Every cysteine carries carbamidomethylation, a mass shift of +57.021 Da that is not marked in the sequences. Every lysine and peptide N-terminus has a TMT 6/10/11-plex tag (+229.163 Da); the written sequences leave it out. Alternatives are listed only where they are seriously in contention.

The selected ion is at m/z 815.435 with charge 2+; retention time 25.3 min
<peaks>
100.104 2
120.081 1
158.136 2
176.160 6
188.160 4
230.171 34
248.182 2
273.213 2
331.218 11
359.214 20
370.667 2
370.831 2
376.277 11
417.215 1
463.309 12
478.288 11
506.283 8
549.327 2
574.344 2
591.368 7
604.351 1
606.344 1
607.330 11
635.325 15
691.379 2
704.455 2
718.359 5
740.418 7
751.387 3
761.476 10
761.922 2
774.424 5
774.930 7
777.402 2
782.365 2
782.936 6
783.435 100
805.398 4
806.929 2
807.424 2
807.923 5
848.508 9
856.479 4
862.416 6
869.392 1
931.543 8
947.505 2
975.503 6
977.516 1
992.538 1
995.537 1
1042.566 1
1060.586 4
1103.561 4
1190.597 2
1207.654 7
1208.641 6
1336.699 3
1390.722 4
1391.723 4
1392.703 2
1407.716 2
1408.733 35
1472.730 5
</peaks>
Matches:
1. EFEM[Oxidation]SGLQSK (0.99)
Mods: oxidation on M4
Elemental formula: C65[13C]8H118N14[15N]2O23S
Calculated monoisotopic mass: 1628.8486 Da
Share of listed intensity explained: 70%
Bond coverage: 9 of 9
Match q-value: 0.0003
Protein: Myosin-1 (MYH1, P12882)
Species: Homo sapiens
Order not shown by the fragments: none
What each peak is:
- immonium F, 120.081
- tag ion, 230.171
- a1, 331.218
- b1, 359.214
- y1, 376.277
- y2, 463.309
- a2, 478.288
- b2, 506.283
- y3-NH3, 574.344
- y3, 591.368
- a3, 607.330
- b3, 635.325
- y4, 704.455
- b4-CH4SO, 718.359
- y5, 761.476
- b4, 782.365
- parent-CH4SO++, 783.435
- b5-CH4SO, 805.398
- parent-NH3++, 806.929
- parent-NH3++ 13C, 807.424
- y6, 848.508
- b6-CH4SO, 862.416
- b5, 869.392
- y7-CH4SO, 931.543
- b7-CH4SO, 975.503
- y7, 995.537
- y8-CH4SO, 1060.586
- b8-CH4SO, 1103.561
- b9-CH4SO, 1190.597
- y9-CH4SO, 1207.654

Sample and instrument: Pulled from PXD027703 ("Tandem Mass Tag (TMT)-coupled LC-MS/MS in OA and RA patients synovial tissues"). The specimen is from Homo sapiens. Conditions of this sample: run type: fraction series; material: synovial tissue; mixed groups: rheumatoid arthritis pools and osteoarthritis pools; extract: high pH reversed-phase peptide fraction. Proteins were proteolysed with trypsin. MS2 spectra: HCD, acquired on Q Exactive.